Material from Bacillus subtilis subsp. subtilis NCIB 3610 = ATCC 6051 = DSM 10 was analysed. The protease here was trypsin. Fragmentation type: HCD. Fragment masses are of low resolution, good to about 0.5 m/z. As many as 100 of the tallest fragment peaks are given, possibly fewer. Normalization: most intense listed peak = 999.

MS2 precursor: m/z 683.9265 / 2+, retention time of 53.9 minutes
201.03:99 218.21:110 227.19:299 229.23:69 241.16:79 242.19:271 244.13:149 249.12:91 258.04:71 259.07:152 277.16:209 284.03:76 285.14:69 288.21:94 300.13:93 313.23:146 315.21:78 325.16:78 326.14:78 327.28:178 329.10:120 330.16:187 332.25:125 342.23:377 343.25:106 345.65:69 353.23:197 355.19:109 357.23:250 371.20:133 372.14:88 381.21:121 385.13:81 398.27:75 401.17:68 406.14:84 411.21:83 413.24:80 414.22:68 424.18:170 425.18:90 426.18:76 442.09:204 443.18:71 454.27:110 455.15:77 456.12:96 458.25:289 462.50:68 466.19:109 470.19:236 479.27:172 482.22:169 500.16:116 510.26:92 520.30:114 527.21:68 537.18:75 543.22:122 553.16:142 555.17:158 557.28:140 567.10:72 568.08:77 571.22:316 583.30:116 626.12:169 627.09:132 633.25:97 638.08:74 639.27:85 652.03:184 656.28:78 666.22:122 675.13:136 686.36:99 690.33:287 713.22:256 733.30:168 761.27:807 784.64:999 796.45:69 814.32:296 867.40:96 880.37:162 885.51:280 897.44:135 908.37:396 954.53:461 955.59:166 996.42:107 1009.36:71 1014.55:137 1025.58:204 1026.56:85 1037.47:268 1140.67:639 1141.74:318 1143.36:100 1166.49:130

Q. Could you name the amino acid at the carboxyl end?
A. Arginine, written R.

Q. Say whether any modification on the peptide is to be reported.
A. No, none.

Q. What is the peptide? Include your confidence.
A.
#1 LLDAGIVQVGILR: near certain

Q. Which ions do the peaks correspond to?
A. 784.64 [y7]; 1140.67 [y11]; 954.53 [y9]; 342.23 [b3]; 1141.74 [y11 iso1]; 571.22 [y11++]; 227.19 [b2]; 458.25 [y4]; 470.19 [b5]; 1025.58 [y10]; 955.59 [y9 iso1]; 557.28 [y5]; 675.13 [p-H2O++]; 897.44 [y8]; 583.30 [b6]; 288.21 [y2]; 1026.56 [y10 iso1]; 385.13 [a4]; 413.24 [b4]; 325.16 [b3-NH3]; 401.17 [y3]

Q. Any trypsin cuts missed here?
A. No missed sites.

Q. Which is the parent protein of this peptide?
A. Uncharacterized HTH-type transcriptional regulator YraN (yraN, O07906), residues 135 to 147.

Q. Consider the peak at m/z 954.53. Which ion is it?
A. m/z 954.53 is y9: the last 9 residues (GIVQVGILR), charge 1+.